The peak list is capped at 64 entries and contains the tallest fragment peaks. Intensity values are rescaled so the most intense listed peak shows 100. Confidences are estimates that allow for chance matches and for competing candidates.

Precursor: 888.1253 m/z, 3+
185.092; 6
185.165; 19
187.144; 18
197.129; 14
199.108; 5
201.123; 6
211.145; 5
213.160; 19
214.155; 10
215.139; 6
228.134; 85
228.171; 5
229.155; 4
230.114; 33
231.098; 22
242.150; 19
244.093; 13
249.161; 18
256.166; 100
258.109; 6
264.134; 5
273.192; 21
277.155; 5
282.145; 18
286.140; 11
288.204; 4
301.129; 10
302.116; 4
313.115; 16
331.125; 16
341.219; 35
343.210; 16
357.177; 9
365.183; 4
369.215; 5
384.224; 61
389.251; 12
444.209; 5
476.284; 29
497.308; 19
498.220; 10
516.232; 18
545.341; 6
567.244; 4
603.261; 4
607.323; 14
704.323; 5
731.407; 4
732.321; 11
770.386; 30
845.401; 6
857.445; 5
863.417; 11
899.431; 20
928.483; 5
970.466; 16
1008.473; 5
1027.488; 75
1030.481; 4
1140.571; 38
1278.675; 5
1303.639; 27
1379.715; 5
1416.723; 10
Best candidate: (carb)-LVQLPTTTDSFLYLGAEYMSTIR
Conf.: 85%
PTMs: carbamylation on the N-terminus; Molecular formula: C120H188N28O38S; Monoisotopic mass: 2661.3360 Da; Bond coverage: 14 of 22; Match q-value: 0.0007; Observed mass: 2661.354 Da; Stretches of unproven order: L1-V2, P5-F11, I22-R23
Ions assigned:
185.092; 6 (unknown)
185.165; 19 (unknown)
187.144; 18 (internal TI-CO)
197.129; 14 (internal TI-H2O)
199.108; 5 (internal PT)
201.123; 6 (unknown)
211.145; 5 (internal LP)
213.160; 19 (unknown)
214.155; 10 (internal QL-CO)
215.139; 6 (internal TI)
228.134; 85 (internal VQ)
228.171; 5 (a2+)
229.155; 4 (unknown)
230.114; 33 (unknown)
231.098; 22 (unknown)
242.150; 19 (internal QL)
244.093; 13 (unknown)
249.161; 18 (internal LY-CO)
256.166; 100 (b2+)
258.109; 6 (internal GAE)
264.134; 5 (unknown)
273.192; 21 (unknown)
277.155; 5 (internal LY)
282.145; 18 (unknown)
286.140; 11 (unknown)
288.204; 4 (y2+)
301.129; 10 (unknown)
302.116; 4 (unknown)
313.115; 16 (unknown)
331.125; 16 (unknown)
341.219; 35 (internal VQL)
343.210; 16 (unknown)
357.177; 9 (unknown)
365.183; 4 (unknown)
369.215; 5 (unknown)
384.224; 61 (b3+)
389.251; 12 (y3+)
444.209; 5 (unknown)
476.284; 29 (y4+)
497.308; 19 (b4+)
498.220; 10 (unknown)
516.232; 18 (internal PTTTD)
545.341; 6 (unknown)
567.244; 4 (unknown)
603.261; 4 (internal PTTTDS)
607.323; 14 (y5+)
704.323; 5 (unknown)
731.407; 4 (unknown)
732.321; 11 (unknown)
770.386; 30 (y6+)
845.401; 6 (unknown)
857.445; 5 (unknown)
863.417; 11 (unknown)
899.431; 20 (y7+)
928.483; 5 (unknown)
970.466; 16 (y8+)
1008.473; 5 (unknown)
1027.488; 75 (y9+)
1030.481; 4 (unknown)
1140.571; 38 (y10+)
1278.675; 5 (unknown)
1303.639; 27 (y11+)
1379.715; 5 (unknown)
1416.723; 10 (y12+)

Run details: The proteins underwent trypsin digestion. Spectra were recorded on Q Exactive using HCD fragmentation.